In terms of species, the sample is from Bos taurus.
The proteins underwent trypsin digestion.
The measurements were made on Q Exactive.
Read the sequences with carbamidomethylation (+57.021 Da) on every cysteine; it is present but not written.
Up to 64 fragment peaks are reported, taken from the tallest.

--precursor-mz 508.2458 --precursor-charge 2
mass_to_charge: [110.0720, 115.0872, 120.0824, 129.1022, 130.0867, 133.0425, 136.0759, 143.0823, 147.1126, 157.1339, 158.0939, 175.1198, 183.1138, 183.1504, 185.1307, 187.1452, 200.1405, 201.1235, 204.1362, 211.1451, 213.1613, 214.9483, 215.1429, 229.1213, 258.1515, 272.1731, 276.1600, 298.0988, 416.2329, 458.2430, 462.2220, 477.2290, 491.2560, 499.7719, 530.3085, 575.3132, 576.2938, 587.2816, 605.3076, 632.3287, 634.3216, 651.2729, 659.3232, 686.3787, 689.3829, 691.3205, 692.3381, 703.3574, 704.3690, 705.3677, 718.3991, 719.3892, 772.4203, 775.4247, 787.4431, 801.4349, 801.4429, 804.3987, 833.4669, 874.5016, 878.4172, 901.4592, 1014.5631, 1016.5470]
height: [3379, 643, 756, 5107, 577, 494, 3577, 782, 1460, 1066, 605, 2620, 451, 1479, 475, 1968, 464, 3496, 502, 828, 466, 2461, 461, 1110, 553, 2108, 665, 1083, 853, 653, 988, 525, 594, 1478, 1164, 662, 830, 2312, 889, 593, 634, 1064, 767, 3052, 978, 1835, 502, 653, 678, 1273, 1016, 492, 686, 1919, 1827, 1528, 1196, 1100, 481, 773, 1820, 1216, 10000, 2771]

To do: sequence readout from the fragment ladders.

The precursor appears at m/z 508.2458 with charge 2+; its neutral mass is 1014.477 Da.

With water plus a proton (19.018) as the starting point, the y ladder from the C-terminus reads:
y1 175.1198: +156.1020 = R
y2 272.1731: +97.0533 = P
y 458.2430: +186.0699 = maybe W, or A + D, or E + G; order not shown
y 605.3076: +147.0646 = F
y 718.3991: +113.0915 = L/I
y 878.4172: +160.0181 = C(+57.02)
Remaining mass between the last y ion and MH+: 137.07 = H

Combined: HCLF(186.0699 Da)PR. These steps give only the mass of each gap. I and L are not distinguished.

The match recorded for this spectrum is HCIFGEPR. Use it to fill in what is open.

GE weighs 186.064, for the gap of 186.0699.
The whole peptide comes to 1014.471 Da, against 1014.477 measured.

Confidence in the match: strong, 90%
Assignments: 110.0720 -> imm(H), 175.1198 -> y1, 272.1731 -> y2, 878.4172 -> y7, 298.0988 -> b2, 718.3991 -> y6, 605.3076 -> y5, 120.0824 -> imm(F), 458.2430 -> y4, 158.0939 -> y1-NH3, 133.0425 -> imm(C(cam))